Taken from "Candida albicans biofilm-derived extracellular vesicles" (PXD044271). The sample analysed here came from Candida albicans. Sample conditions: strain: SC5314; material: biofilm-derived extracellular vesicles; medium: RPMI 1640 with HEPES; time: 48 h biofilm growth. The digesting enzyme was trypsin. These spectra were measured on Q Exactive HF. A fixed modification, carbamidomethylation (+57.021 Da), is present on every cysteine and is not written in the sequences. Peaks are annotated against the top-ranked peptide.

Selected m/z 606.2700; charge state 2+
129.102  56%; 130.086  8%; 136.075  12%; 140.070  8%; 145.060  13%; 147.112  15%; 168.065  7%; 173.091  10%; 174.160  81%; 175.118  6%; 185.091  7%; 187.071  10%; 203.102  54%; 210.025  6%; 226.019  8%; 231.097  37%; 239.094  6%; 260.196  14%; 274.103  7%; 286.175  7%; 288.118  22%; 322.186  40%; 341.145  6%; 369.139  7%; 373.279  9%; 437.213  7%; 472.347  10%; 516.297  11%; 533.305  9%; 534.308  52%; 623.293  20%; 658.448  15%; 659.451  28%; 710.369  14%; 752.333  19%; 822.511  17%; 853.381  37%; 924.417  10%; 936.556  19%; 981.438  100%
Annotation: {"175.118": "y1", "322.186": "y2", "437.213": "y3", "623.293": "y4", "752.333": "y5", "853.381": "y6", "924.417": "y7", "981.438": "y8", "231.097": "b2", "288.118": "b3", "341.145": "b4-18", "203.102": "a2", "173.091": "internal AT", "187.071": "internal EG"}
Proposed peptide: TEGATEWDFR
How sure: firm
Modifications: none
Calculated mass: 1210.5255 Da
Intensity explained: 46%
Organism: Candida albicans
Precursor neutral mass: 1210.525 Da